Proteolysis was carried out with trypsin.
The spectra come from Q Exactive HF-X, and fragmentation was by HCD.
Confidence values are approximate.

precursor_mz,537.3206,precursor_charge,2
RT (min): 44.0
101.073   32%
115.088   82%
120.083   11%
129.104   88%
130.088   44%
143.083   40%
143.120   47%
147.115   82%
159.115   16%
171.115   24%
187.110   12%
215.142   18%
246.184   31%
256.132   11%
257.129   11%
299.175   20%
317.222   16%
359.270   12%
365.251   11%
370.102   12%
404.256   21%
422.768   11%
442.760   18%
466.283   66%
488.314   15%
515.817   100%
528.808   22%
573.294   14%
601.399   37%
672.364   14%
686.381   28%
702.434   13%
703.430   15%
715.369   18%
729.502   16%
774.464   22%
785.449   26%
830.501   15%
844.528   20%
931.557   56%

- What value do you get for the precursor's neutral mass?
  1072.627 Da [(m/z − 1.00728) × 2].

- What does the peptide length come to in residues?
  Residue count: 9.

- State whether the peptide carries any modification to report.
  Yes, namely carbamylation on the N-terminus.

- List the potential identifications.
  (carb)-VSDKIEIVK [0.90]

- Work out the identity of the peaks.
  y1 147.115
y2 246.184
y3 359.270
y4 488.314
y5 601.399
y6 729.502
y6 2+ 365.251
y7 844.528
y7 2+ 422.768
y8 931.557
y8 2+ 466.283
b1 143.083
b6 715.369
y1-H2O 129.104
y1-NH3 130.088
a1 115.088
parent-NH3 2+ 528.808

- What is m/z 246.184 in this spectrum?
  That peak, m/z 246.184, is y2: the last 2 residues (VK), charge 1+.

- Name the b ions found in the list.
  b1 and b6.